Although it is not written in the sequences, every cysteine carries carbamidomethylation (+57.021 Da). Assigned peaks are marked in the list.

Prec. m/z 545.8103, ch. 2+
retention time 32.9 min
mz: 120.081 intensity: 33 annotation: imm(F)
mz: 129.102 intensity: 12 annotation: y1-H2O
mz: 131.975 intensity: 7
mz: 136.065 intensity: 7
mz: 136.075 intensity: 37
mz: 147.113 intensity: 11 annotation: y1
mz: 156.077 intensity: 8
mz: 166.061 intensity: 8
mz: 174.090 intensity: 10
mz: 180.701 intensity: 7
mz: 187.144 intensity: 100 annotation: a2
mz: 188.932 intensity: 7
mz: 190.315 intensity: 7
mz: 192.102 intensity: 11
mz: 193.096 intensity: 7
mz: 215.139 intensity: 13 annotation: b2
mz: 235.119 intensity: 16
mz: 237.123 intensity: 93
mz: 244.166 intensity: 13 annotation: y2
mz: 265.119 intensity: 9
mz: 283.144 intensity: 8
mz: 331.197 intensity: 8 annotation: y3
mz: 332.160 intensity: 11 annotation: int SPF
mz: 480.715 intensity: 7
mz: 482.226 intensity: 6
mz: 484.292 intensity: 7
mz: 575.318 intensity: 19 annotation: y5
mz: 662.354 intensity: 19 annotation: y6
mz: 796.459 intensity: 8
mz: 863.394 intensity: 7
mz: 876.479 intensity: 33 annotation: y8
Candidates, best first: {"TITISPFSPK": "confident, 99%"}
Elemental formula: C51H83N11O15; Calculated monoisotopic mass: 1089.6070 Da; Mass error: -0.9 ppm; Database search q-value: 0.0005; Order taken from the database: T1-I2, T3-I4, P6-F7

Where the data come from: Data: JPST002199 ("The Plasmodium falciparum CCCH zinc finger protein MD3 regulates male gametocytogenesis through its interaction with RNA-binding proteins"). Digestion of the proteins employed trypsin. The fragmentation method was HCD.